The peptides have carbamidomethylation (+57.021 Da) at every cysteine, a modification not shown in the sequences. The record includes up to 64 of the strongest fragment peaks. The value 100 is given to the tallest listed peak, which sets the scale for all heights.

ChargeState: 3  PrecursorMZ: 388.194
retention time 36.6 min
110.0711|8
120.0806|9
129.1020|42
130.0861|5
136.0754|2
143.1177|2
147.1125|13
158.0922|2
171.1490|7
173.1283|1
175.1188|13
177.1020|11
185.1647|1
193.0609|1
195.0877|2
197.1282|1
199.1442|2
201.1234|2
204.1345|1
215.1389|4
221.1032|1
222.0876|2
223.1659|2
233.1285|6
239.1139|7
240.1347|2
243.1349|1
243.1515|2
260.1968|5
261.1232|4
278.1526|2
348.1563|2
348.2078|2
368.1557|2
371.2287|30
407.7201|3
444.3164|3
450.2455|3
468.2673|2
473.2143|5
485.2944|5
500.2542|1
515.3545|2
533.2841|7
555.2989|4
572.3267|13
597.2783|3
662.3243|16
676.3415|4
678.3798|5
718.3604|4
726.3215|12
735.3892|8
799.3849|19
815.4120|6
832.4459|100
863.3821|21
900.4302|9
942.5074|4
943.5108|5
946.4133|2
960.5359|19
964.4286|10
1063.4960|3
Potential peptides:
1) VVTHEM(ox)GFAR [99%]
Measured neutral mass: 1161.560 Da
Identified fragments:
110.0711 → H immonium
120.0806 → F immonium
158.0922 → y1-NH3
171.1490 → a2
175.1188 → y1
199.1442 → b2
450.2455 → y4
533.2841 → y5-CH4SO
597.2783 → y5
662.3243 → y6-CH4SO
726.3215 → y6
799.3849 → y7-CH4SO
863.3821 → y7
900.4302 → y8-CH4SO
946.4133 → y8-H2O
964.4286 → y8
1063.4960 → y9

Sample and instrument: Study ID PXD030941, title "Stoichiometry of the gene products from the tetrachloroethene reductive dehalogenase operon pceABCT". Digested with trypsin. Mass spectrometer: Orbitrap Exploris 480.